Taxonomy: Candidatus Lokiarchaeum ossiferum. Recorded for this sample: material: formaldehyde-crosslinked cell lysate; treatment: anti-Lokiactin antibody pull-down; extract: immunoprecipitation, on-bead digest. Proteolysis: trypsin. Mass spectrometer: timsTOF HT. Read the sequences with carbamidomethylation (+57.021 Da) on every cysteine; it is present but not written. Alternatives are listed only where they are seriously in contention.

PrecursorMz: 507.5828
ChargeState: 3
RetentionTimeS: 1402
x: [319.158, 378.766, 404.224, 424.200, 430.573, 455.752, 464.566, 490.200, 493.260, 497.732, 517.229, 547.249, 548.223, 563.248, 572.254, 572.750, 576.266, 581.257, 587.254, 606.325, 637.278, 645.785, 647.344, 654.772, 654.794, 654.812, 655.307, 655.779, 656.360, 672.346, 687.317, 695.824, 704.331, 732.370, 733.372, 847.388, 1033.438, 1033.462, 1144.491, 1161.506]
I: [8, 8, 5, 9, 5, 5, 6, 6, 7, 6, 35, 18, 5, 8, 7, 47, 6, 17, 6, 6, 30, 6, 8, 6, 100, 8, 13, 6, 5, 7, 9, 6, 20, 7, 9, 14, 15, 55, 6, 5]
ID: IVFQGEN(+0.98)GKQEDR
P(correct): 99%
Mods: deamidation on N7
Cleavages seen: 7 of 12
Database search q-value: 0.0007
Source protein: Thiol:disulfide interchange protein DsbD (NEF87_001335, A0ABY6HNR5)
Residues: 87-99
Organism: Candidatus Lokiarchaeum
Observed mass: 1519.727 Da
Peak identities:
424.200  y7 2+
517.229  y9 2+
547.249  y4
572.254  y10-H2O 2+
572.750  y10-NH3 2+
581.257  y10 2+
645.785  y11-H2O 2+
654.794  y11 2+
695.824  y12-NH3 2+
704.331  y12 2+
732.370  y6
847.388  y7
1033.462  y9
1144.491  y10-NH3
1161.506  y10